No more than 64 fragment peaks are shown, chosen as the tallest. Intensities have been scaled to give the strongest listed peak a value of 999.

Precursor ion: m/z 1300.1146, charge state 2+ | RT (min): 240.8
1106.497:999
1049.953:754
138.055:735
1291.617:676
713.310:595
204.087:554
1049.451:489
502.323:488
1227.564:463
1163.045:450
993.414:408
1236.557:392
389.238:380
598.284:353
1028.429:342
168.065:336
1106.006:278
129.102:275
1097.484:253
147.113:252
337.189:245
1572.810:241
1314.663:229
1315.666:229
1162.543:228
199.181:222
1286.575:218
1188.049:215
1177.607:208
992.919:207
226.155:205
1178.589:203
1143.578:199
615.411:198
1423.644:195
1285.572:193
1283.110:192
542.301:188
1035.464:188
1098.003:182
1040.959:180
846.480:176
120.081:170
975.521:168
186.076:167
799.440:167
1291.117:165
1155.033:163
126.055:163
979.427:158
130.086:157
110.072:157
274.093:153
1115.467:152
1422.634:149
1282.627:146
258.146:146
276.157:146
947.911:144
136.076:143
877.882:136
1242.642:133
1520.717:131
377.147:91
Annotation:
immonium H: 110.072
y1-H2O: 129.102
y1-NH3: 130.086
y1: 147.113
b2: 226.155
y2-H2O: 258.146
y2: 276.157
b3-H2O: 337.189
y3: 389.238
y4: 502.323
b5: 598.284
y5: 615.411
b6: 713.310
y7: 846.480
y8: 975.521
b17^2+: 992.919
b17^2+ isotope: 993.414
b8: 1028.429
b18-NH3^2+: 1040.959
b18^2+: 1049.451
b18^2+ isotope: 1049.953
b19-NH3^2+: 1097.484
b19^2+: 1106.006
b9: 1115.467
b20^2+: 1162.543
b20^2+ isotope: 1163.045
y10: 1177.607
y21-NH3^2+: 1227.564
b11: 1285.572
b11 isotope: 1286.575
parent-H2O^2+: 1291.117
parent-NH3^2+: 1291.617
y11: 1314.663
y11 isotope: 1315.666
b12: 1422.634
b12 isotope: 1423.644
Top candidate: KPEQDDWESGLHAMEC(cam)ALLLEK - fairly high, 90%; PKEQDDWESGLHAMEC(cam)ALLLEK - very low, 10%
Two adjacent residues could be the other way round.
Formula: C112H175N29O38S2
Calculated monoisotopic mass: 2598.2094 Da
Matched intensity: 60%
Cleavages seen: 14 of 21
Neutral mass: 2598.215 Da
Residues the ladder does not order: K1-P2, E3-D5, W7-E8, G10-L11, A13-M14, C16-A17

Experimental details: Origin (species): Homo sapiens. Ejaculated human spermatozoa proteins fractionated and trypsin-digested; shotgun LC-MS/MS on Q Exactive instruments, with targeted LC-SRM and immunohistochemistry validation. Conditions of this sample: material: ejaculated spermatozoa. The protease used was trypsin. The data were collected using HCD fragmentation.